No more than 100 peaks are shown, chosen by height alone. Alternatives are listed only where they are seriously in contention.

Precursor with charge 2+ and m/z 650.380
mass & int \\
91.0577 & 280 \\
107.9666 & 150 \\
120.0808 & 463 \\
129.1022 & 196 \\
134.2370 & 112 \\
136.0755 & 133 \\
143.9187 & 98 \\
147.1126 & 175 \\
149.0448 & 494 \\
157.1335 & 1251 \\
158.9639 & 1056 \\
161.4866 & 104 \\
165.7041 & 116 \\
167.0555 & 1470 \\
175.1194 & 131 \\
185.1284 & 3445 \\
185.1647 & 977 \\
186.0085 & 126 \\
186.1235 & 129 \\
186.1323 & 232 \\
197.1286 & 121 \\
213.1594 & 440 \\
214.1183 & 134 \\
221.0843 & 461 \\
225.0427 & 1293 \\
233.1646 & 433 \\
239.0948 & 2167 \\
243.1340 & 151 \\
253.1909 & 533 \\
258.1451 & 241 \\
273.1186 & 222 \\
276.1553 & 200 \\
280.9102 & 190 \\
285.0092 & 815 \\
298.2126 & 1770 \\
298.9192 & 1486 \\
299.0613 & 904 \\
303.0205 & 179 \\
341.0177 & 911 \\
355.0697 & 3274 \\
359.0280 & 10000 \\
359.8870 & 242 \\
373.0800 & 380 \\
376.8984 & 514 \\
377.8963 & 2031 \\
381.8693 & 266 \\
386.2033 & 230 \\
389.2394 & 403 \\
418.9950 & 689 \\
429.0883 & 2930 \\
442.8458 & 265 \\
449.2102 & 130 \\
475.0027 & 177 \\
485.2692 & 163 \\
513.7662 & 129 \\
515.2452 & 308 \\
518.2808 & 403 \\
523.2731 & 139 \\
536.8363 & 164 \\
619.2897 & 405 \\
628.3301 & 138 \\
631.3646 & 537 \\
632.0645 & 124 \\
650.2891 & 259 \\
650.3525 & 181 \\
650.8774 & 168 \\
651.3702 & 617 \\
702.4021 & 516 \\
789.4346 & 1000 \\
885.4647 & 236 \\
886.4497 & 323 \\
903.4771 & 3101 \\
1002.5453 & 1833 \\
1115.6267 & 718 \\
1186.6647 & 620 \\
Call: IALVNSALEIEK (99%)
Elemental formula: C58H102N14O19; Share of listed intensity explained: 30%; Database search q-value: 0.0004; Protein match: Archaeal thermosome (ths5, A0A060HJE7)
Peak labels:
y_1: 147.1126
y_2: 276.1553
y_3: 389.2394
y_4: 518.2808
y_5: 631.3646
y_6: 702.4021
y_7: 789.4346
y_8: 903.4771
y_9: 1002.5453
y_10: 1115.6267
y_11: 1186.6647
b_2: 185.1284
b_3: 298.2126
y_1-18: 129.1022
y_2-18: 258.1451
y_8-18: 885.4647
y_8-17: 886.4497
a_2: 157.1335
internal NSA: 273.1186
internal NSAL: 386.2033

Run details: Organism(s): Nitrososphaera viennensis EN76. Recorded for this sample: strain: EN76; material: membrane fraction; medium: freshwater medium with ammonium chloride and pyruvate; setting: continuous bioreactor culture; extract: n-dodecyl-beta-D-maltoside solubilised membrane proteins, gel bands. The digest was prepared with trypsin. The experiment used Q Exactive HF as its mass spectrometer. The software merged each recognised isotope cluster into one peak at charge 1.